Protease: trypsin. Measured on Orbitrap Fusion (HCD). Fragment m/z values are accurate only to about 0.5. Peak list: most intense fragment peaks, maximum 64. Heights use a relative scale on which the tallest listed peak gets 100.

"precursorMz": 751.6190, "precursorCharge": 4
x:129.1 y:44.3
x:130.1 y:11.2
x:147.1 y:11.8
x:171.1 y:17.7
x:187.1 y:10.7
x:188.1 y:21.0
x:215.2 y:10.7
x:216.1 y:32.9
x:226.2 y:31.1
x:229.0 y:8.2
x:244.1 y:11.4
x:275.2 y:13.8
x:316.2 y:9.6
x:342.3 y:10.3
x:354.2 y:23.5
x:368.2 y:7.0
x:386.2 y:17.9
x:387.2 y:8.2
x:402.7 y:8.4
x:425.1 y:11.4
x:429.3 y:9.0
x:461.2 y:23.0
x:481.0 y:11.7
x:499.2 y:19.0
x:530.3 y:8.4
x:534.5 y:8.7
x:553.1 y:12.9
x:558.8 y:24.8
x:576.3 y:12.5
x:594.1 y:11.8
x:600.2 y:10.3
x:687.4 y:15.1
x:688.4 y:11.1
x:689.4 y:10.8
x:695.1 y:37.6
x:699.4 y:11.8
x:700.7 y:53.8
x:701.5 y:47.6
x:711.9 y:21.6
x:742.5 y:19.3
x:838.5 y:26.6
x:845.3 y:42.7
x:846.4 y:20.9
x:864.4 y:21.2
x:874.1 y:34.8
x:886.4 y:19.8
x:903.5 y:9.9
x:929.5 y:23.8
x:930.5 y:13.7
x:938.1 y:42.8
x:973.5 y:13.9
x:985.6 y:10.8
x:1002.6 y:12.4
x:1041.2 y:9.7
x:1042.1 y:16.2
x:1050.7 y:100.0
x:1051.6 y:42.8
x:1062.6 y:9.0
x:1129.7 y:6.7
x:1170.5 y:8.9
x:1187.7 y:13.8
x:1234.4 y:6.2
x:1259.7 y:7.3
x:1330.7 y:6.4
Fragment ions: 147.1 [y1], 275.2 [y2], 461.2 [y3], 576.3 [y4], 845.3 [y7], 973.5 [y8], 838.5 [y15++], 874.1 [y16++], 938.1 [y17++], 1050.7 [y19++], 700.7 [y19+++], 216.1 [b2], 129.1 [y1-H2O], 1170.5 [y10-NH3], 386.2 [b4-H2O], 499.2 [b5-H2O], 886.4 [b9-H2O], 864.4 [b17-H2O++], 188.1 [a2], 846.4 [y7 M+1]
Potential peptides: {"NTSTINN[Deamidated]GTPQQAQSMAATIKPGDDWKK": 0.35, "NTSTINNGTPQQAQSMAATIKPGDDWKK via the M+1 peak": 0.15, "NTSTINNGTPQQ[Deamidated]AQSMAATIKPGDDWKK": 0.15, "NTSTINNGTPQ[Deamidated]QAQSMAATIKPGDDWKK": 0.15, "something else": 0.20}